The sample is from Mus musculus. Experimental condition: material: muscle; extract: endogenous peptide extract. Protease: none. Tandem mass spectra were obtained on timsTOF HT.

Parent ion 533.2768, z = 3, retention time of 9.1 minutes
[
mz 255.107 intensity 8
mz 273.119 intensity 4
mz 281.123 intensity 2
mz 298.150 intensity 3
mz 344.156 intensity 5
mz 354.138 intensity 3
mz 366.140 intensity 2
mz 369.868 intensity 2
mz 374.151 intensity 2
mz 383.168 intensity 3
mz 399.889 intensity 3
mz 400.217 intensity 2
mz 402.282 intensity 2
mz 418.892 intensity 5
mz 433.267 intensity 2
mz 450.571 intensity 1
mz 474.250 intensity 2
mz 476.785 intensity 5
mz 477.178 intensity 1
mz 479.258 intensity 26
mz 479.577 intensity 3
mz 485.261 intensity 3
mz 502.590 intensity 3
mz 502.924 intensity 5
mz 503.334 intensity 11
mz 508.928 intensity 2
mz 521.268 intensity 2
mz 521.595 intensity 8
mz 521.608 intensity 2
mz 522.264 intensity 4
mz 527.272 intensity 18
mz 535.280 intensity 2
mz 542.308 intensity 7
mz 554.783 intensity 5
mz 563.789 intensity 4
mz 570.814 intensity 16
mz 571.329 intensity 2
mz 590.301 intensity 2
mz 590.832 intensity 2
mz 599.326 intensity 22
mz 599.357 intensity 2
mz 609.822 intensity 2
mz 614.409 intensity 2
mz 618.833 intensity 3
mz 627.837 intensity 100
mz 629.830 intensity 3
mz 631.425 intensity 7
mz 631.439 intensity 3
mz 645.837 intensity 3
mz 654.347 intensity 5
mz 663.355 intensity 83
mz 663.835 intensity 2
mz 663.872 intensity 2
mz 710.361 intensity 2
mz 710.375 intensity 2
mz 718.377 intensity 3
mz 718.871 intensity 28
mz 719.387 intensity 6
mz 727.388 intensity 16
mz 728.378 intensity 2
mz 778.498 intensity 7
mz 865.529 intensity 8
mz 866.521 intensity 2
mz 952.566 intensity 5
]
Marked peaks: y12^2 = 627.837, y13^2 = 663.355, y14-NH3^2 = 718.871, y11^2 = 599.326, precursor-H2O^3 = 527.272, y14^2 = 727.388, y10^2 = 570.814, y4 = 503.334, b3-H2O = 255.107, y7 = 865.529, y9^2 = 542.308, y5 = 631.425, y6 = 778.498, y8 = 952.566, b4 = 344.156, y8^2 = 476.785, y13-H2O^2 = 654.347, b3 = 273.119, y12-H2O^2 = 618.833, y14^3 = 485.261, b5-H2O = 383.168, y14-H2O^2 = 718.377, y7^2 = 433.267, y3 = 402.282, y5-NH3 = 614.409
Candidate: GSQAGGGMSSFKTRVK
How sure: very high, 99%
Chemical formula: C66H112N22O22S; Monoisotopic mass: 1596.8042 Da; Error: +2.7 ppm; Explained intensity: 74%; Backbone bonds with an ion: 12 of 15; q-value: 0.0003